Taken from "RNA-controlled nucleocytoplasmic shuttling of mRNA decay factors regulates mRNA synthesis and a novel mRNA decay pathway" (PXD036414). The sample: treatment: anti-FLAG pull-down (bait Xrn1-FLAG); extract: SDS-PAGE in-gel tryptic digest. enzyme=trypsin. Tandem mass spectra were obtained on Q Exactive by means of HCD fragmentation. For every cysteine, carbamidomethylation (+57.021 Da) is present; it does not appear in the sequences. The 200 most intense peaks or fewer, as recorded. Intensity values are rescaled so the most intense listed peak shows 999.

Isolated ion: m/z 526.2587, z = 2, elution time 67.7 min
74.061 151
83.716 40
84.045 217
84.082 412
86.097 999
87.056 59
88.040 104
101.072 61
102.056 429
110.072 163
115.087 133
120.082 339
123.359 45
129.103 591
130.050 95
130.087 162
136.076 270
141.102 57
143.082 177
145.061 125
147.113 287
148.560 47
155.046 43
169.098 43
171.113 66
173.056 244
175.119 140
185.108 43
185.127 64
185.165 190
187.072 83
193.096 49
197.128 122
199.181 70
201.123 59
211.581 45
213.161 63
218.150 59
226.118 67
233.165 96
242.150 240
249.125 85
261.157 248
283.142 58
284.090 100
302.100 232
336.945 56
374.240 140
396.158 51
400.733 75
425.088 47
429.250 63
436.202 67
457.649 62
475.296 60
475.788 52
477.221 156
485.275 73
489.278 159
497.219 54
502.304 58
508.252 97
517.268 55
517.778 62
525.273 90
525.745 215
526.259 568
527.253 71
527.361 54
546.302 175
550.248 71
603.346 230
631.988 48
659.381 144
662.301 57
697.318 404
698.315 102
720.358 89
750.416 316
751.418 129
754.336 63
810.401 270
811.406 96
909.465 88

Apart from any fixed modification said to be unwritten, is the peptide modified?
The answer is no.

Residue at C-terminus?
It is lysine (K).

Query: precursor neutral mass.
1050.503 Da, calculated as (m/z − 1.00728) × 2.

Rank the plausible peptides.
1. DGEFTQLNK (confidence 99%)

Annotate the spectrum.
147.113 [y1 +K]; 261.157 [y2 +N]; 374.240 [y3 +L]; 502.304 [y4 +Q]; 603.346 [y5 +T]; 750.416 [y6 +F]; 173.056 [b2 +DG]; 302.100 [b3 +E]; 129.103 [y1-H2O]; 130.087 [y1-NH3]; 485.275 [y4-NH3]; 155.046 [b2-H2O]; 284.090 [b3-H2O]; 88.040 [a1]; 145.061 [a2]; 526.259 [precursor++]; 74.061 [immonium T]; 84.045 [immonium E-H2O]; 84.082 [immonium K-NH3]; 86.097 [immonium L/I]; 87.056 [immonium N]; 101.072 [immonium Q]; 102.056 [immonium E]; 120.082 [immonium F]; 751.418 [y6 13C]

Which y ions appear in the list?
y1, y2, y3, y4, y5 and y6.

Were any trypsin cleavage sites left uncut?
Missed cleavages: none.

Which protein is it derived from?
Vacuolar membrane protein PEP3 (PEP3, P27801), residues 89 to 97.

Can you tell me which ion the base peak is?
m/z 86.097: immonium L/I, the immonium ion of leucine or isoleucine.